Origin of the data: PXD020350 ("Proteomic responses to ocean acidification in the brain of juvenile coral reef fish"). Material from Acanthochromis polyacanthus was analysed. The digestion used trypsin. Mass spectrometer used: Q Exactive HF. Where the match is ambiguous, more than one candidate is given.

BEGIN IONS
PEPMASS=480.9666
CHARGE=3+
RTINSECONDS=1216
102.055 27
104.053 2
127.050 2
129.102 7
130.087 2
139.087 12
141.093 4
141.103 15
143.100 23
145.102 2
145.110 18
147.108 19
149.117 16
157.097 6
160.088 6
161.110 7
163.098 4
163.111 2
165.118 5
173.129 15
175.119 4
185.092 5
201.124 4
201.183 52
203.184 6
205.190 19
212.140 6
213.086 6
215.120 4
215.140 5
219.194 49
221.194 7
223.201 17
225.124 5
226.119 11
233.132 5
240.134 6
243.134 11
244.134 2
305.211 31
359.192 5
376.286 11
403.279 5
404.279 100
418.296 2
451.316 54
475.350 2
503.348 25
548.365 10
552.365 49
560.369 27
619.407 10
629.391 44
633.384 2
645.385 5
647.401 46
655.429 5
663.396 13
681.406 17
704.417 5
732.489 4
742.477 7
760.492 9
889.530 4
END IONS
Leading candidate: (itraq8)-VVGSLETK(itraq8) (99%)
Monoisotopic mass: 1439.8809 Da; Precursor error: -2.0 ppm; Protein match: Non-selective voltage-gated ion channel VDAC2 (A0A3Q1EJC2); Stretches of unproven order: none
Ions assigned: {"imm E": 102.055, "int(VG-CO)": 129.102, "int(VG)": 157.097, "int(SL-CO)": 173.129, "int(SL)": 201.124, "int(LE-CO)": 215.140, "int(LE-H2O)": 225.124, "int(LE)": 243.134, "tag ion": 305.211, "a1": 376.286, "b1": 404.279, "y1": 451.316, "a2": 475.350, "b2": 503.348, "y2": 552.365, "b3": 560.369, "a4": 619.407, "b4-H2O": 629.391, "b4": 647.401, "y3-H2O": 663.396, "y3": 681.406, "b5-H2O": 742.477, "b6": 889.530}